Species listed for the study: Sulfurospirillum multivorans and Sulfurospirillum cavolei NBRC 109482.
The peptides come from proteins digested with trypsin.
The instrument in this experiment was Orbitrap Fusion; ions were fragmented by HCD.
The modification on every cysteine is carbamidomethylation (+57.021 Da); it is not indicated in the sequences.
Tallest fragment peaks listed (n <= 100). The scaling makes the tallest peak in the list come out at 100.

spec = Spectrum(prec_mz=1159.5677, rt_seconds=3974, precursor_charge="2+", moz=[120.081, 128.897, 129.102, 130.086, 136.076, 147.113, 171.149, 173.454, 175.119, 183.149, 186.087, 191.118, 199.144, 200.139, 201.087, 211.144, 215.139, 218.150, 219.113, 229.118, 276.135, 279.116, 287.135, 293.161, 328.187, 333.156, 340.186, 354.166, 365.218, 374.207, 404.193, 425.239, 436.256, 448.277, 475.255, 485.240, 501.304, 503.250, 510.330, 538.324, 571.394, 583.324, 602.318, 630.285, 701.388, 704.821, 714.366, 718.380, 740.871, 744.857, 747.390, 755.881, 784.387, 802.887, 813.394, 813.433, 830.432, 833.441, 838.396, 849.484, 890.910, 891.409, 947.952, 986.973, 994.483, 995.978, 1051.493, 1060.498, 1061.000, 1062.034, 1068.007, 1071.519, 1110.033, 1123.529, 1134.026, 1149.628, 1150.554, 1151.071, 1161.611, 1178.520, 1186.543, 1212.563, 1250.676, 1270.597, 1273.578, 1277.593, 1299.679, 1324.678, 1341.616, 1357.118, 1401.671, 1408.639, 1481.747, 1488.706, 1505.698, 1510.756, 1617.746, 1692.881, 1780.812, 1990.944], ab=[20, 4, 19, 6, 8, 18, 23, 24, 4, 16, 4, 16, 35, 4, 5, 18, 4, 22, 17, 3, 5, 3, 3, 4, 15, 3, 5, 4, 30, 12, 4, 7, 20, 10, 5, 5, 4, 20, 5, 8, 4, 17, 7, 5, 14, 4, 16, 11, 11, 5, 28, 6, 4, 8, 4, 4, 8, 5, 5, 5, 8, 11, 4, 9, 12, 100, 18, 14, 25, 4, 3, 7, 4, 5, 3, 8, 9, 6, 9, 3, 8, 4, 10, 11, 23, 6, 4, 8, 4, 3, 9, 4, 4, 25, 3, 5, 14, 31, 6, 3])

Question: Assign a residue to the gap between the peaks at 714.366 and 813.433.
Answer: The gap equals 99.067 and corresponds to valine (V), which has a residue mass of 99.068.

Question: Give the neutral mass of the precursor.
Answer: Subtract 1.00728 from the m/z and multiply the result by 2: 2317.121 Da.

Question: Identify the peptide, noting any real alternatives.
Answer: {"VVEPLYESKSDEEVMFAFAK": "99%"}

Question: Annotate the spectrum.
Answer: 995.978 (y17(2+)); 199.144 (b2); 365.218 (y3); 1061.000 (y18(2+)+i); 1488.706 (y13); 171.149 (a2); 1273.578 (y11); 218.150 (y2); 120.081 (imm(F)); 436.256 (y4); 503.250 (EPLY internal); 129.102 (y1-18); 1051.493 (y18-18(2+)); 211.144 (PL internal); 147.113 (y1); 583.324 (y5); 219.113 (FA internal); 714.366 (y6); 183.149 (PL-28 internal); 191.118 (FA-28 internal); 328.187 (b3); 701.388 (b6); 1617.746 (y14); 1060.498 (y18(2+)); 374.207 (PLY internal); 718.380 (PLYESK internal); 891.409 (y15(2+)+i); 986.973 (y17-18(2+)); 1401.671 (y12); 1150.554 (precursor-18(2+)); 136.076 (imm(Y)); 1186.543 (y10); 830.432 (b7); 802.887 (b14(2+)); 890.910 (y15(2+)); 538.324 (b5); 425.239 (b4); 1071.519 (y9); 1780.812 (y15); 130.086 (y1-17); 510.330 (a5); 340.186 (EPL internal); 744.857 (y13(2+)); 1110.033 (y19(2+)); 813.433 (y7); 200.139 (y2-18); 279.116 (MF internal); 1990.944 (y17); 1505.698 (b13); 229.118 (VE internal)

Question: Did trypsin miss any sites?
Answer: 1 (after K9).

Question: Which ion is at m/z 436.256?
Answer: That peak, m/z 436.256, is y4: the last 4 residues (AFAK), charge 1+.

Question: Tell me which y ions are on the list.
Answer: y1, y2, y3, y4, y5, y6, y7, y9, y10, y11, y12, y13, y14, y15, y17, y18 and y19.